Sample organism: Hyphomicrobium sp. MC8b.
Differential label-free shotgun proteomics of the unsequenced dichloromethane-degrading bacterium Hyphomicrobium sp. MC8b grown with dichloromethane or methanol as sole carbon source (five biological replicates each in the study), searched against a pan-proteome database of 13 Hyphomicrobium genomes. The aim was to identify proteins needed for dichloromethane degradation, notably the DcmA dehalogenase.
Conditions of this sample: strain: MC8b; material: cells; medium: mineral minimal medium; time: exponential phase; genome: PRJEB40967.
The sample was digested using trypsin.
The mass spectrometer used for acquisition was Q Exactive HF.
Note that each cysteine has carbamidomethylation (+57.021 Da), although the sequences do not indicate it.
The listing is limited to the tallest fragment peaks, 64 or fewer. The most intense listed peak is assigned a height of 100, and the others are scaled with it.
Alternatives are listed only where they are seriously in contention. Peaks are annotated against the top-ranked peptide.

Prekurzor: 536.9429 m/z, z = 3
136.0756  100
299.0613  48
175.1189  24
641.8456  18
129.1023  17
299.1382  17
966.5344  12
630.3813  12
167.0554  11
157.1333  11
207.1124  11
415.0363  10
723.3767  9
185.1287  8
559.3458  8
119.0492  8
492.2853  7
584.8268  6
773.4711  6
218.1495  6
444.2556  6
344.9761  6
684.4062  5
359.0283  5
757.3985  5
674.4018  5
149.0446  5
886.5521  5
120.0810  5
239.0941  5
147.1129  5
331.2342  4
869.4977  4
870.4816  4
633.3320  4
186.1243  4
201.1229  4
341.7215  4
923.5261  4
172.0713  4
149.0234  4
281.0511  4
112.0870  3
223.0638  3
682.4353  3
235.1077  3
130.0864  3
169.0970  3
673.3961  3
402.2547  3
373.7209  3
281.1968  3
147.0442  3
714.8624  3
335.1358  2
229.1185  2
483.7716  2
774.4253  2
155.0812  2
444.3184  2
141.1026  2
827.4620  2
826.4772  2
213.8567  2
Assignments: y1 +R (175.1189), y8²⁺ (492.2853), y10²⁺ +GQ (584.8268), y11²⁺ +N (641.8456), y12²⁺ +Y (723.3767), y8-NH3 (966.5344), y8-NH3²⁺ (483.7716), y11-NH3²⁺ (633.3320), y12-NH3²⁺ (714.8624), a2 (299.1382), internal-PA-CO (141.1026), internal-AI-CO (157.1333), internal-PA (169.0970), internal-NG (172.0713), internal-AI (185.1287), internal-YNG (335.1358), imm. R-NH3 (112.0870), imm. Y (136.0756)
Suggested sequence: YYNGQPAIREIER (probable)
Mods: none
Monoisotopic mass: 1607.8056 Da
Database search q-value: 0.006
Precursor neutral mass: 1607.807 Da